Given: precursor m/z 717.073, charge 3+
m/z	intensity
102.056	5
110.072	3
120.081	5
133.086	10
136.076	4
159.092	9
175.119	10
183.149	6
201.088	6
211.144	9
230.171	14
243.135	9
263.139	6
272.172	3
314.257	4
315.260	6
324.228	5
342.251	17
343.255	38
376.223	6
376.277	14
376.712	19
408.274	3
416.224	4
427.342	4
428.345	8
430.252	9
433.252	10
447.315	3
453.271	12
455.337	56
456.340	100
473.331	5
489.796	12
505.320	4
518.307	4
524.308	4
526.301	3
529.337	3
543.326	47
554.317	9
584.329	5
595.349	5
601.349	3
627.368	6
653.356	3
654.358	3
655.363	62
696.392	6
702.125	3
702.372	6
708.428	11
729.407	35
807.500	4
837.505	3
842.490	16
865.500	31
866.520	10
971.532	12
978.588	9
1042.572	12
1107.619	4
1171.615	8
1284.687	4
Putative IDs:
1. [TMT6plex]-AEPGAPLLEAELWPSLAR	90%
Mods: a TMT 6/10/11-plex tag on the N-terminus
Molecular formula: C96[13C]4H158N23[15N]O28
Calculated mass: 2148.1782 Da
Backbone bonds with an ion: 11 of 17
Source protein: Protein-glucosylgalactosylhydroxylysine glucosidase (Pgghg, A6HXL9)
Organism: Rattus norvegicus
Order not shown by the fragments: A1-E2, P3-G4, P6-L7, P14-A17
Fragment ions:
655.363: b5
543.326: y5
729.407: y6
865.500: b7
842.490: y7
230.171: cleaved tag
971.532: y8
1042.572: y9
453.271: int. PLLE
175.119: y1
430.252: b2
159.092: imm. W
978.588: b8
1171.615: y10
627.368: a5
102.056: imm. E
584.329: b4
324.228: int. PLL
1107.619: b9
524.308: int. PLLEA
1284.687: y11
526.301: y5-NH3
837.505: a7
653.356: int. PLLEAE

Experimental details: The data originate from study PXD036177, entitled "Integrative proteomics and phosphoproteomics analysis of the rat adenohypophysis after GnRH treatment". The specimen is from Rattus norvegicus. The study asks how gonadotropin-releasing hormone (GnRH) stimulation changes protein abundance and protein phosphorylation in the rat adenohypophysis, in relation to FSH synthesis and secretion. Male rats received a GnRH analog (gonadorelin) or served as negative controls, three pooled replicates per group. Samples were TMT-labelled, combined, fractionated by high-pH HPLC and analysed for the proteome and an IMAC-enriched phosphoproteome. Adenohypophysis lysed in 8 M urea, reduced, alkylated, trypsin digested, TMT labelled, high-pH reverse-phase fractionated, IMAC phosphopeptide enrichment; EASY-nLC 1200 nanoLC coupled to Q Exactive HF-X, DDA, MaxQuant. Sample details: material: adenohypophysis; multiplexed conditions: negative control and GnRH (gonadorelin) treated. Digestion of the proteins employed trypsin. Fragmentation: HCD.